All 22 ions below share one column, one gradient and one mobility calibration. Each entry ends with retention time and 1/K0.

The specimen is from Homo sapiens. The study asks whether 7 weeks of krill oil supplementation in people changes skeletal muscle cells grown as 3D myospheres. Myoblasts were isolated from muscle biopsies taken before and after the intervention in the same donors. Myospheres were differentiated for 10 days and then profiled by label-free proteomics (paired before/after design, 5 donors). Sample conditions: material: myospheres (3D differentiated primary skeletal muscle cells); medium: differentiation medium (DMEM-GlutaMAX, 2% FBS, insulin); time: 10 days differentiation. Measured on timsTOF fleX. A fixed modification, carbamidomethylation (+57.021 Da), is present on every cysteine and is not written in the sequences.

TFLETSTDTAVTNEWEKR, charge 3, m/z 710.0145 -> 1/K0 0.934, RT 27.0 min
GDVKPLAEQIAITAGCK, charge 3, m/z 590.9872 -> 1/K0 0.879, RT 26.8 min
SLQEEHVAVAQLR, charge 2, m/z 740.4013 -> 1/K0 0.990, RT 18.4 min
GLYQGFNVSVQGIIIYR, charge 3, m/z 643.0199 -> 1/K0 0.909, RT 38.8 min
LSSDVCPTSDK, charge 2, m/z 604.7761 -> 1/K0 0.860, RT 9.9 min
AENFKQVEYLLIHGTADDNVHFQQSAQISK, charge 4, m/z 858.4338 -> 1/K0 0.988, RT 32.6 min
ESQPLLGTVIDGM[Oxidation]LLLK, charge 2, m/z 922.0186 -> 1/K0 1.119, RT 40.4 min
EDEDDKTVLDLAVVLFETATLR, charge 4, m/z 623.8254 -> 1/K0 0.887, RT 42.1 min
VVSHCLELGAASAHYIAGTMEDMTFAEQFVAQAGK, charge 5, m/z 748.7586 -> 1/K0 0.939, RT 41.8 min
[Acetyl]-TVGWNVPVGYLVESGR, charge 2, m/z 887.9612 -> 1/K0 1.088, RT 35.5 min
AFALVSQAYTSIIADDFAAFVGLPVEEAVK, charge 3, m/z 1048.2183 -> 1/K0 1.235, RT 42.1 min
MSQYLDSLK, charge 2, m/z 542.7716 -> 1/K0 0.869, RT 22.2 min
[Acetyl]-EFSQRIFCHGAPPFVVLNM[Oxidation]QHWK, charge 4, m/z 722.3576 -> 1/K0 0.896, RT 34.1 min
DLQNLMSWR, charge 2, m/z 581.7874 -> 1/K0 0.876, RT 34.8 min
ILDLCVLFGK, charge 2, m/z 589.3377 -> 1/K0 0.876, RT 41.2 min
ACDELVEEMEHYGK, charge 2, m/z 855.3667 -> 1/K0 1.070, RT 28.1 min
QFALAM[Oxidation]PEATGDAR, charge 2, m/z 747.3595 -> 1/K0 0.970, RT 22.0 min
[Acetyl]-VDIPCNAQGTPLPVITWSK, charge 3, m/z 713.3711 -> 1/K0 0.865, RT 36.2 min
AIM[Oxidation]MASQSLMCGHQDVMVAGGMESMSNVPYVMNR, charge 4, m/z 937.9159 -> 1/K0 1.098, RT 34.6 min
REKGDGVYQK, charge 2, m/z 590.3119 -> 1/K0 0.865, RT 6.7 min
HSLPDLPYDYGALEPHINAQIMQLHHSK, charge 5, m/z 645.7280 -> 1/K0 0.919, RT 31.6 min
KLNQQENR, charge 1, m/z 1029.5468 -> 1/K0 1.258, RT 17.6 min